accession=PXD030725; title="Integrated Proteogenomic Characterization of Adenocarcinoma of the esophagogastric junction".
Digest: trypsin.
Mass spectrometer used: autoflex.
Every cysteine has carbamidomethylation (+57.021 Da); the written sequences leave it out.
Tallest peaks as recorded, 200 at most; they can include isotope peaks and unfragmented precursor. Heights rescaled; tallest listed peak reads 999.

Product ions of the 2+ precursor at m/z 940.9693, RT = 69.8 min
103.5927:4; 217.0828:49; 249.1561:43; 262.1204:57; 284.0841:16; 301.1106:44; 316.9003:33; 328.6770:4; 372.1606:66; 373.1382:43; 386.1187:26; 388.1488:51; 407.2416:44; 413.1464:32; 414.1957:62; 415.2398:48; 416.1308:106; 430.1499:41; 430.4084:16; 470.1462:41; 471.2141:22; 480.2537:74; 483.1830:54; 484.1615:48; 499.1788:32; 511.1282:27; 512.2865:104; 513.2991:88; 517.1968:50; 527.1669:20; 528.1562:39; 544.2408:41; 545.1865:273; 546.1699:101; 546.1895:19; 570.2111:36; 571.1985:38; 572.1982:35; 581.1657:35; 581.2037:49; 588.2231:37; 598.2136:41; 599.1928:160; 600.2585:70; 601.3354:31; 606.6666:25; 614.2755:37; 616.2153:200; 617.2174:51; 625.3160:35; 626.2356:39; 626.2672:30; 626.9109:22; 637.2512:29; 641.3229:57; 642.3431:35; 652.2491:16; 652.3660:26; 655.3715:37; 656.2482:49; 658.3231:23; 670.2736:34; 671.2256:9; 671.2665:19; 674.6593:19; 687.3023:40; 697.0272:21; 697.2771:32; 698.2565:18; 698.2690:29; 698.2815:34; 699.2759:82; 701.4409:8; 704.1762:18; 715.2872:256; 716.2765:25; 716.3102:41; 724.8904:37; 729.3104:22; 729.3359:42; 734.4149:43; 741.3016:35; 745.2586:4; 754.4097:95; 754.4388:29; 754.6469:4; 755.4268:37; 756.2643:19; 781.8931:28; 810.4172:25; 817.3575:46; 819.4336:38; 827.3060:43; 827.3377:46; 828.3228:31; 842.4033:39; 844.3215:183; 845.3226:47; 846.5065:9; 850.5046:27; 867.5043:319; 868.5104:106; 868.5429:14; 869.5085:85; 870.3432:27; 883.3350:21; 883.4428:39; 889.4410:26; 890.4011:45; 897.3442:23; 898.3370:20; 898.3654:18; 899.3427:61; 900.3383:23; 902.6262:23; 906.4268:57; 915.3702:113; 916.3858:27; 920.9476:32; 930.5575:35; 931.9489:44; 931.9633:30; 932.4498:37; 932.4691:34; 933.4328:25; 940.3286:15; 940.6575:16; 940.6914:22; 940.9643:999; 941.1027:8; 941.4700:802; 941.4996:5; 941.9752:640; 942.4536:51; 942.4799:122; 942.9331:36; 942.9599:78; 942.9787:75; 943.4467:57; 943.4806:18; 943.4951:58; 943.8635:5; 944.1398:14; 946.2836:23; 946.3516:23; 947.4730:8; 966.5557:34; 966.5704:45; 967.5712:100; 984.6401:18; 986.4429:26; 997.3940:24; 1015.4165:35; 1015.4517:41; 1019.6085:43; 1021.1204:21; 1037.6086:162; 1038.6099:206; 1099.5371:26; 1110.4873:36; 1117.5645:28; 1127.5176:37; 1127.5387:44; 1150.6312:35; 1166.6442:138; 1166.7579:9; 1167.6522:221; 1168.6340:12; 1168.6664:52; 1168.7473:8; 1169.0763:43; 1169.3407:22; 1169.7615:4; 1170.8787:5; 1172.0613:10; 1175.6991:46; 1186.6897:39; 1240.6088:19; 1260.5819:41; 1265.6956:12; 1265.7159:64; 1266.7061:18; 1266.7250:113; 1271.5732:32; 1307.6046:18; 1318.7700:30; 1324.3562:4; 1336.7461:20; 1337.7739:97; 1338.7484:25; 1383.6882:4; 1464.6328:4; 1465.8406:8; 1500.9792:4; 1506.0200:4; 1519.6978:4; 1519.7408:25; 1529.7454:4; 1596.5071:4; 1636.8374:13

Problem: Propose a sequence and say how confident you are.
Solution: DEGNEAVEAVLLESIHR - 99%

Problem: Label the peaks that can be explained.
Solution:
  512.2865 y4
  641.3229 y5
  754.4097 y6
  867.5043 y7
  966.5704 y8
  1037.6086 y9
  1166.6442 y10
  1265.7159 y11
  1336.7461 y12
  1636.8374 y15
  883.4428 y16++
  545.1865 b5
  616.2153 b6
  715.2872 b7
  844.3215 b8
  915.3702 b9
  1127.5176 b11
  1240.6088 b12
  1019.6085 y9-H2O
  724.8904 y13-NH3++
  810.4172 y15-NH3++
  284.0841 b3-H2O
  527.1669 b5-H2O
  528.1562 b5-NH3
  598.2136 b6-H2O
  599.1928 b6-NH3
  697.2771 b7-H2O
  698.2565 b7-NH3
  827.3060 b8-NH3
  897.3442 b9-H2O
  997.3940 b10-NH3
  1110.4873 b11-NH3
  217.0828 a2
  588.2231 a6
  931.9633 prec-H2O++
  940.9643 prec++
  301.1106 internal EGN
  414.1957 internal NEAV
  546.1895 b5 isotope
  617.2174 b6 isotope
  845.3226 b8 isotope
  868.5104 y7 isotope
  869.5085 y7 2nd isotope
  932.4691 prec-H2O++ isotope
  941.4700 prec++ isotope
  941.9752 prec++ 2nd isotope
  942.4799 prec++ 3rd isotope
  1038.6099 y9 isotope

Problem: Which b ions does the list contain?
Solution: b5, b6, b7, b8, b9, b11 and b12.